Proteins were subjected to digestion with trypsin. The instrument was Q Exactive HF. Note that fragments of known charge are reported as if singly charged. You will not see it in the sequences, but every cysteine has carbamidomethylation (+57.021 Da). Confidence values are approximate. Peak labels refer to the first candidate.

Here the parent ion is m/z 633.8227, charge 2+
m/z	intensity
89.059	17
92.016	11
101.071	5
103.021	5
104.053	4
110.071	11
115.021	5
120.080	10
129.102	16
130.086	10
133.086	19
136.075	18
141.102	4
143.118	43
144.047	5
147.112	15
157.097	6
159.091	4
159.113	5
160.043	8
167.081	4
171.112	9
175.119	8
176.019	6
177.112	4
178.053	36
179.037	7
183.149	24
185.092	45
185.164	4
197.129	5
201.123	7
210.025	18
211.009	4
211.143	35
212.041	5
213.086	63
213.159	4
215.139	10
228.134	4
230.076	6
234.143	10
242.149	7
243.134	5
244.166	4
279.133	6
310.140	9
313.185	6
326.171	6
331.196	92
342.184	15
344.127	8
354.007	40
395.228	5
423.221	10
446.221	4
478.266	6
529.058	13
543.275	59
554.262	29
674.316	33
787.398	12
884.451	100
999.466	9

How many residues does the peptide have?
Number of residues: 12.

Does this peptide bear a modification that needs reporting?
None.

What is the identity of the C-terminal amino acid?
Lysine, symbol K.

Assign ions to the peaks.
147.112 y1, 234.143 y2, 331.196 y3, 446.221 y4, 543.275 y5, 674.316 y6, 787.398 y7, 884.451 y8, 171.112 b2, 129.102 y1-H2O, 130.086 y1-NH3, 313.185 y3-H2O, 143.118 a2, 157.097 int. PS-CO, 167.081 int. PS-H2O, 183.149 int. PL-CO, 185.092 int. PS, 197.129 int. VP, 211.143 int. PL, 213.086 int. PD, 310.140 int. PDP, 326.171 int. DPL, 342.184 int. PLM, 344.127 int. MPD, 423.221 int. PDPL, 554.262 int. PDPLM, 104.053 immonium M

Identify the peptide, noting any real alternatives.
AVPDPLMPDPSK (0.99)

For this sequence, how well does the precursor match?
The m/z should be 633.8236 in theory, so the error is -1.4 ppm.

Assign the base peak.
The ion observed at m/z 884.451 is y8. It represents the last 8 residues (PLMPDPSK), charge 1+.